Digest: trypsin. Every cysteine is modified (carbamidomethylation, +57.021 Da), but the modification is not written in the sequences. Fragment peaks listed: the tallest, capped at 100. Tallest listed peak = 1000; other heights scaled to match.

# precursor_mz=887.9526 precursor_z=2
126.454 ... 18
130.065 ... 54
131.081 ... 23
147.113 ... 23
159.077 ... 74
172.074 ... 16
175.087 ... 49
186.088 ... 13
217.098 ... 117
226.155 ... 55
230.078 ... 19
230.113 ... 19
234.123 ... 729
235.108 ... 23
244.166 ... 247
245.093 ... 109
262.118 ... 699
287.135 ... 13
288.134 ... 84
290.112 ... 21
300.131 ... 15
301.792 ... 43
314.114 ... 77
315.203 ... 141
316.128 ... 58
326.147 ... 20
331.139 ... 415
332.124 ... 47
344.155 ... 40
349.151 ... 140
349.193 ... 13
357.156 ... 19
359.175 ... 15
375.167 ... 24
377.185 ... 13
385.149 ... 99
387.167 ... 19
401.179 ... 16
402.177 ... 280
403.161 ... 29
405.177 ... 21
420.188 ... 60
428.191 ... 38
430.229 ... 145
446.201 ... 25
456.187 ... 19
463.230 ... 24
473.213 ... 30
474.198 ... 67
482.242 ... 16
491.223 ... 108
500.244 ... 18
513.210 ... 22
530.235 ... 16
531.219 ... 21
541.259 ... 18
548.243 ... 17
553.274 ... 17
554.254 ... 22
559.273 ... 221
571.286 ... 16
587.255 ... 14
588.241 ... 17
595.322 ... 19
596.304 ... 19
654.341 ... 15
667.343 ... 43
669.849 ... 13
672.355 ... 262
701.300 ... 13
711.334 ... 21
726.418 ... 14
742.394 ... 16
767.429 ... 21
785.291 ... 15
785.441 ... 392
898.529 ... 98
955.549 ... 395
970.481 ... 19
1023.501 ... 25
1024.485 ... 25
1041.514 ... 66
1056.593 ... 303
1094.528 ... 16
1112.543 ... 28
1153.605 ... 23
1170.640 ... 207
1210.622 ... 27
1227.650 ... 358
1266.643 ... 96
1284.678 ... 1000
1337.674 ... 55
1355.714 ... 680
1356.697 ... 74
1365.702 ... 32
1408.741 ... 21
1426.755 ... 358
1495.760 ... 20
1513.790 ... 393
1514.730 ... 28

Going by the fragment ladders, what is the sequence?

Taking the precursor at m/z 887.9526 with its charge of 2+, we get a neutral mass of 1773.891 Da.

The y series is read from the C-terminus and starts from water plus a proton (19.018):
y1 147.113: +128.095 = K
y2 244.166: +97.053 = P
y3 315.203: +71.037 = A
y4 430.229: +115.026 = D
y5 559.273: +129.044 = E
y6 672.355: +113.082 = L/I
y7 785.441: +113.086 = L/I
y8 898.529: +113.088 = L/I
y9 955.549: +57.020 = G
y10 1056.593: +101.044 = T
y11 1170.640: +114.047 = N
y12 1227.650: +57.010 = G
y13 1284.678: +57.028 = G
y14 1355.714: +71.036 = A
y15 1426.755: +71.041 = A
y16 1513.790: +87.035 = S
How far from the last y ion to MH+? 261.11 = tentatively F + N, order unknown

b series | from N-terminus | start H+ (1.007):
b2 262.118: +261.111 = tentatively F + N, order unknown
b3 349.151: +87.033 = S
b4 420.188: +71.037 = A
b5 491.223: +71.035 = A
b6 548.243: +57.020 = G

The steps fix (261.111 Da)SAAGGNTGLLLEDAPK, where a mass stands for residues that they leave open. Any L could be I.

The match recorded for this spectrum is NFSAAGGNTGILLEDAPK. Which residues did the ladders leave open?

The gap of 261.111 is NF, calculated 261.111.
The whole peptide comes to 1773.890 Da, against 1773.891 measured.

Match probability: 99%
Peak labels:
147.113,y1
244.166,y2
315.203,y3
430.229,y4
559.273,y5
672.355,y6
785.441,y7
898.529,y8
955.549,y9
1056.593,y10
1170.640,y11
1227.650,y12
1284.678,y13
1355.714,y14
1426.755,y15
1513.790,y16
262.118,b2
349.151,b3
420.188,b4
491.223,b5
548.243,b6
226.155,y2-18
541.259,y5-18
654.341,y6-18
767.429,y7-18
1153.605,y11-17
1210.622,y12-17
669.849,y14-17^2
1408.741,y15-18
245.093,b2-17
331.139,b3-18
332.124,b3-17
402.177,b4-18
403.161,b4-17
473.213,b5-18
474.198,b5-17
530.235,b6-18
531.219,b6-17
587.255,b7-18
588.241,b7-17
701.300,b8-18
234.123,a2
463.230,a5
131.081,SA-28 internal
159.077,SA internal
186.088,AGG internal
217.098,FS-18 internal
230.113,SAA internal
235.108,FS internal
287.135,SAAG internal
300.131,AGGN internal
377.185,FSAA internal